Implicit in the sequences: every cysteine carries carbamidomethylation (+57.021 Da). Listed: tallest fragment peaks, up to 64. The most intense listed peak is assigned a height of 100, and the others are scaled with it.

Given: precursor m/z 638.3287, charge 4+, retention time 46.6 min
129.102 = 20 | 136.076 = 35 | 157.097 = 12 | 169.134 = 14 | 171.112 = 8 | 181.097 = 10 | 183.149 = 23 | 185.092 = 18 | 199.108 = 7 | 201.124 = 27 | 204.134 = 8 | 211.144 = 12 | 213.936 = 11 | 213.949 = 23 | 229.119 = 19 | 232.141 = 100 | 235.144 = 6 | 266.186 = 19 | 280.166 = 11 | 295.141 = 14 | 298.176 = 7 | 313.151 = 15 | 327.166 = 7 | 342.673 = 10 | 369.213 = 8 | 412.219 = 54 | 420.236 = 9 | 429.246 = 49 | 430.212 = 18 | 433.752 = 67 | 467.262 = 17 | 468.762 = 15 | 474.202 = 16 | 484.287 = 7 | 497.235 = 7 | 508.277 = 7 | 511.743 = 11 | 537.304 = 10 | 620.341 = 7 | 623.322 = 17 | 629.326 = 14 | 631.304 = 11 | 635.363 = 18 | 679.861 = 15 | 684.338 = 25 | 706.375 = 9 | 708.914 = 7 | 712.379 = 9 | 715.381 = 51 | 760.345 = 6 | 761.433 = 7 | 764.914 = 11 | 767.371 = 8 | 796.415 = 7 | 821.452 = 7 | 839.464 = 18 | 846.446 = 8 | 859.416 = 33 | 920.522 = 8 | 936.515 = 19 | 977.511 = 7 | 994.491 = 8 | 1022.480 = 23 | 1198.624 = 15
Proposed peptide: VEVRPMM[Oxidation]YVALTYDHRLIDGR (0.90); alternatively VEVRPM[Oxidation]MYVALTYDHRLIDGR (0.10)
The peaks do not settle the modification site.
Matched intensity: 45%
Bond coverage: 10 of 20
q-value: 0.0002
Order not fixed by the main ion series: V1-E2, V3-R4, P5-M6, T12-D14, H15-D19, G20-R21
Peak labels (top candidate): 232.141 -> y2 | 433.752 -> y7^2+ | 623.322 -> y10^2+ | 679.861 -> y11^2+ | 715.381 -> y12^2+ | 764.914 -> y13^2+ | 846.446 -> y14^2+ | 229.119 -> b2 | 484.287 -> b4 | 712.379 -> b6 | 859.416 -> b7 | 430.212 -> b7^2+ | 1022.480 -> b8 | 511.743 -> b8^2+ | 706.375 -> y12-18^2+ | 467.262 -> b4-17 | 201.124 -> a2 | 994.491 -> a8 | 171.112 -> int(VA) | 136.076 -> Y immonium

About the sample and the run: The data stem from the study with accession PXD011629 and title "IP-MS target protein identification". Recorded for this sample: material: SDS-PAGE gel band of immunoprecipitate; treatment: immunoprecipitation with monoclonal antibody; extract: antibody pull-down, in-gel digest. Proteolysis: trypsin. The fragments were produced by HCD.